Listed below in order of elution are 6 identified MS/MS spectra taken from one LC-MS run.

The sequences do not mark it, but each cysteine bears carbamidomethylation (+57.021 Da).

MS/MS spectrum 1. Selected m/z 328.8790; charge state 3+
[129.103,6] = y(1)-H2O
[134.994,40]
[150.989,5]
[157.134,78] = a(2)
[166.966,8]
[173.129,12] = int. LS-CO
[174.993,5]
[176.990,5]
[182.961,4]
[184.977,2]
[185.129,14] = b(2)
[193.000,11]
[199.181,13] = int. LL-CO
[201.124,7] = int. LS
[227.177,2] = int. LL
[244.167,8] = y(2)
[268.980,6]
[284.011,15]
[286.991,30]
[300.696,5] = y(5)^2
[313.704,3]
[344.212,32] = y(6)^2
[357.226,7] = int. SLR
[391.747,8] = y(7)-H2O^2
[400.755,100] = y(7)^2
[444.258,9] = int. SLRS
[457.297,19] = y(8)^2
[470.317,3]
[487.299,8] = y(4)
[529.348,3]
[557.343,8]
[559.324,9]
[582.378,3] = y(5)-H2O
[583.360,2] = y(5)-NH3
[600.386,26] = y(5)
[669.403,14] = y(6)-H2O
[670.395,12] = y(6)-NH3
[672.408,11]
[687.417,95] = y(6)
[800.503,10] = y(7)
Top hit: ALLSLRSPK 99%
Theoretical neutral mass: 983.6128 Da | Intensity explained: 74% | Cleavages seen: 6 of 8 | Order not shown by the fragments: R6-S7, P8-K9

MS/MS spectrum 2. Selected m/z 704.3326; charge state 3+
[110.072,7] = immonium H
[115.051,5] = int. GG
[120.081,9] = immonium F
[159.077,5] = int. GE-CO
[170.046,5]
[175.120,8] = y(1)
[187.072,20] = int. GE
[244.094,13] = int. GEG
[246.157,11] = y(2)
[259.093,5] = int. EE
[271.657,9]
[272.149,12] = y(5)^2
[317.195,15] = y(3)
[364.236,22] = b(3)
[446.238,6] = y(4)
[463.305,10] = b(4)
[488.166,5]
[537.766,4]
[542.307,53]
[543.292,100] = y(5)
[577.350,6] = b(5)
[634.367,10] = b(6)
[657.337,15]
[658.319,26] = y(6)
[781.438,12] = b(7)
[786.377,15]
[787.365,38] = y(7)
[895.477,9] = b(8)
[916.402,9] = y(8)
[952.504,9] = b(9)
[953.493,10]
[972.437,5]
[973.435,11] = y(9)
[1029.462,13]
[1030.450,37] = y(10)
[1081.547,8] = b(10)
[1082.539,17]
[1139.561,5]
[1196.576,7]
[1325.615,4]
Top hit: ILHVNGFNGEGGEEDPQ[+0.9840]AAR 85%; else ILHVNGFN[+0.9840]GEGGEEDPQAAR 15%
These differ only in where the modification sits.
Theoretical neutral mass: 2109.9716 Da | Intensity explained: 72% | Cleavages seen: 17 of 19 | Order not shown by the fragments: I1-H3

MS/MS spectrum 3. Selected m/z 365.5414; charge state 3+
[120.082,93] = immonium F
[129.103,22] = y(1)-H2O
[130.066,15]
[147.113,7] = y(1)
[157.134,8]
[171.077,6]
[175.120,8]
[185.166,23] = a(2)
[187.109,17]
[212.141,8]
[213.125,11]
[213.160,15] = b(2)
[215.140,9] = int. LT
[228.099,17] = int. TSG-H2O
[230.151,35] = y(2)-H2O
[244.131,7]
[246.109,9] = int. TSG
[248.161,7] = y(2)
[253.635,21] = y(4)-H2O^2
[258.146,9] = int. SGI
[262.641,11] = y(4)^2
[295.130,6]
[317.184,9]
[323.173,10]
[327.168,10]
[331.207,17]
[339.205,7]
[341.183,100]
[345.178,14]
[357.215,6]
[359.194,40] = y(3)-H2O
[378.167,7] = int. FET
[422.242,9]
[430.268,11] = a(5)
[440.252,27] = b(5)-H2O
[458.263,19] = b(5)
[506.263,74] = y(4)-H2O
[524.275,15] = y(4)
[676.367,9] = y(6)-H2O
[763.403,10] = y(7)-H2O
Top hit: VLTSGIFETK 99%
Theoretical neutral mass: 1093.6019 Da | Intensity explained: 64% | Cleavages seen: 5 of 9 | Order not shown by the fragments: V1-L2, T3-G5, F7-E8

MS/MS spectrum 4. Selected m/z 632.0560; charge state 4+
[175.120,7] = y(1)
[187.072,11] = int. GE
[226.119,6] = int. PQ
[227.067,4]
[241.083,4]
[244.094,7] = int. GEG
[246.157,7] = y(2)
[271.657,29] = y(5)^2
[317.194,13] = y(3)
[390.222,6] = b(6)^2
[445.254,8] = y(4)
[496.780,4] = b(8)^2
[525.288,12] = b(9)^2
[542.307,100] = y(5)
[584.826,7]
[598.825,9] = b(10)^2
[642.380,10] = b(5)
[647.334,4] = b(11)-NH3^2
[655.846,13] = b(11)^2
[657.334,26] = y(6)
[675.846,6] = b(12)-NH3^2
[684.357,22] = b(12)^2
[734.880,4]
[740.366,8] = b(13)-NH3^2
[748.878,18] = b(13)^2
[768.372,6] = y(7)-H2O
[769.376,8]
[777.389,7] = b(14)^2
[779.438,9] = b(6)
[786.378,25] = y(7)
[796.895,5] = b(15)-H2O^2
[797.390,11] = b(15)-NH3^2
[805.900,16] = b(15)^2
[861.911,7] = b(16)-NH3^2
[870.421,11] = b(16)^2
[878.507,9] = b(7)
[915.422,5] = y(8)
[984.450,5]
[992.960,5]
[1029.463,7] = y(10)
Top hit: QMRILHVNGFNGEGGEEDPQAAR 98%
Theoretical neutral mass: 2524.1877 Da | Intensity explained: 92% | Cleavages seen: 18 of 22 | Order not shown by the fragments: Q1-L5

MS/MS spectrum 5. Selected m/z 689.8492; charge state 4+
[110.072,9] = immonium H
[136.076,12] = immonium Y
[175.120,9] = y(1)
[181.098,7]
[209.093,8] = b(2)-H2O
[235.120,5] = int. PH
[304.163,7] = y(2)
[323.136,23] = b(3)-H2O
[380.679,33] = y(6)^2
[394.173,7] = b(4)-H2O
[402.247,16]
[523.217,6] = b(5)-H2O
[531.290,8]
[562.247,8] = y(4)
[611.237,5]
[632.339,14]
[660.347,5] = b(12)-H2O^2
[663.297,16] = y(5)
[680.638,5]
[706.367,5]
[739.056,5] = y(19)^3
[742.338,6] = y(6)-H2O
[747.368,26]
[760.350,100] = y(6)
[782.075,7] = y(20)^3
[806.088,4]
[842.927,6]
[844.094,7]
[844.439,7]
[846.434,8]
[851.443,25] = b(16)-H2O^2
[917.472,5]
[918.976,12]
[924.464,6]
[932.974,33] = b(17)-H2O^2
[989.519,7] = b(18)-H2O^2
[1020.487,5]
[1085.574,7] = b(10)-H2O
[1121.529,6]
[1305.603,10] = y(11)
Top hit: EPNAEVPRPIPHIGPDYIPTEEER selected as M+1 90%
Theoretical neutral mass: 2754.3613 Da | Intensity explained: 70% | Cleavages seen: 8 of 23 | Order not shown by the fragments: E1-A4, V6-I13, G14-I18

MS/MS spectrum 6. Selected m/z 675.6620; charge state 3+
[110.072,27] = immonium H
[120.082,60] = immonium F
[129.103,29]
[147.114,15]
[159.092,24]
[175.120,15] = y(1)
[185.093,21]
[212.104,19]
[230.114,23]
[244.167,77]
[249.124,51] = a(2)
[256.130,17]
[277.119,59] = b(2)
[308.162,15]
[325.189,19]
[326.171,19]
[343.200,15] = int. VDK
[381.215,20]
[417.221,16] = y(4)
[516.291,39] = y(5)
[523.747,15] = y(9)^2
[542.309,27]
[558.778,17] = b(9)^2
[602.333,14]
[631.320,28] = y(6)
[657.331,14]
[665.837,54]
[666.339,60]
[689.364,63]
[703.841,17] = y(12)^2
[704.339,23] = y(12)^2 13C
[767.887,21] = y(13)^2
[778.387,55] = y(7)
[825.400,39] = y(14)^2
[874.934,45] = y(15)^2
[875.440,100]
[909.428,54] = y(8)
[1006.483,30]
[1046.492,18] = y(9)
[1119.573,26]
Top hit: FQ[+0.9840]VDKVNFHMFDVGGQR 99%
Theoretical neutral mass: 2023.9574 Da | Intensity explained: 47% | Cleavages seen: 11 of 16 | Order not shown by the fragments: F1-Q2, V6-F8, G14-Q16

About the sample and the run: The sample derives from Homo sapiens. Digestion protease: trypsin. The spectra were recorded with HCD fragmentation.